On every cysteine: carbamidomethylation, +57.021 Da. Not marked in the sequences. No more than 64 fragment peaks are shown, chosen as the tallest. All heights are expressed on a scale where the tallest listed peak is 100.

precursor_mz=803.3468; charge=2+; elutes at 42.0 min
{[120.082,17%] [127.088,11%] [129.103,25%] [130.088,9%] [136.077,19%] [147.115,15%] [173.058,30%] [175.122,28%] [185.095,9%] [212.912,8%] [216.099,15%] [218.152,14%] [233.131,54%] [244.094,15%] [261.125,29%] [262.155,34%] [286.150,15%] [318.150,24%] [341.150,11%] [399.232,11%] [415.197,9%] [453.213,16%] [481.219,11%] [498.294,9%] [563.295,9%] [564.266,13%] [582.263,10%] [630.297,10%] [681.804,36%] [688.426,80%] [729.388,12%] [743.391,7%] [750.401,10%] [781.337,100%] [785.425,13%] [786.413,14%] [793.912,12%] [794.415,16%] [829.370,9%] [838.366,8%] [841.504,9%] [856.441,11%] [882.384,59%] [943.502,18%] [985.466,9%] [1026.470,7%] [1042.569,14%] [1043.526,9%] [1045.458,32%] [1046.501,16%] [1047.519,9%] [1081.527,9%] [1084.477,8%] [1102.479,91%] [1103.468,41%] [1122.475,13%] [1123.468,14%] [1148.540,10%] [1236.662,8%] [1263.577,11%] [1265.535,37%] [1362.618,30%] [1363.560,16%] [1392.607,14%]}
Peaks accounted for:
* 175.122 = y1 +R
* 262.155 = y2 +S
* 781.337 = y6
* 882.384 = y7 +T
* 1045.458 = y8 +Y
* 1102.479 = y9 +G
* 1265.535 = y10 +Y
* 1362.618 = y11 +P
* 681.804 = y11²⁺
* 173.058 = b2 +DG
* 244.094 = b3 +A
* 341.150 = b4 +P
* 1084.477 = y9-H2O
* 216.099 = a3
* 233.131 = internal-PY-CO
* 261.125 = internal-PY
* 318.150 = internal-PYG
* 582.263 = internal-PYGYT
* 120.082 = imm(F)
* 136.077 = imm(Y)
Top hit: DGAPYGYTPFCDSR
Probability: 99%
Mods: only the fixed ones
Molecular formula: C70H96N18O24S
Mass error: +14.0 ppm
Intensity explained: 53%
Cleavages seen: 9 of 13
Specificity: one end was not made by the enzyme

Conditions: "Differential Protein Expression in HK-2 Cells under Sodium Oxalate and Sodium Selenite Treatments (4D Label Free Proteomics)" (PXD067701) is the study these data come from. The sample derives from Homo sapiens. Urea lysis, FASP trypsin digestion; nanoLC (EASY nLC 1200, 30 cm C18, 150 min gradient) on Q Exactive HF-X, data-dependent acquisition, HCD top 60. Sample conditions: strain: HK-2; material: cells; treatment: sodium oxalate. Protease: trypsin. Ion dissociation was performed by HCD.